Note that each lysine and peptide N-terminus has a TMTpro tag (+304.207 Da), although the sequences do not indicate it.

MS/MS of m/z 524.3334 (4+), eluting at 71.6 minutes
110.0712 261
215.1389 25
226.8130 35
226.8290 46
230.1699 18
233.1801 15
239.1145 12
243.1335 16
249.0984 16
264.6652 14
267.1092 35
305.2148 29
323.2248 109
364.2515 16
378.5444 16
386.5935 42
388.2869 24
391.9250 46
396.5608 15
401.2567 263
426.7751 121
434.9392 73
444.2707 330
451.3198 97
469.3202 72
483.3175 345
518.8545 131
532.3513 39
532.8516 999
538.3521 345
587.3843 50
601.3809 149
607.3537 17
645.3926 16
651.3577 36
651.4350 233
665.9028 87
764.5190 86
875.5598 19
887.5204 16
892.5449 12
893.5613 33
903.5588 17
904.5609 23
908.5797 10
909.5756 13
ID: DKLVHEILSK
Reliability: 99%
Modified residues: only the fixed ones
Intensity explained: 79%
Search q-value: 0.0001
Peak labels: 110.0712 = imm. H, 215.1389 = internal EI-CO, 239.1145 = internal HE-CO, 243.1335 = internal EI, 249.0984 = internal HE-H2O, 267.1092 = internal HE, 305.2148 = intact tag, 401.2567 = b5+++, 426.7751 = b2++, 444.2707 = b6+++, 451.3198 = y1, 483.3175 = b3++, 532.8516 = b4++, 538.3521 = y2, 601.3809 = b5++, 651.4350 = y3, 665.9028 = b6++, 764.5190 = y4, 875.5598 = y5-H2O, 893.5613 = y5

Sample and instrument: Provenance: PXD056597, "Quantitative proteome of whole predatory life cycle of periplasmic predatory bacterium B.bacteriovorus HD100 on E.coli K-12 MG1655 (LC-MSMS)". Species of origin: Bdellovibrio bacteriovorus HD100. Sample conditions: strain: HD100 and K-12 MG1655; material: cell pellet; genotype: wild type; medium: Ca/HEPES buffer. The proteins were cleaved with trypsin. Data were collected on Orbitrap Fusion Lumos.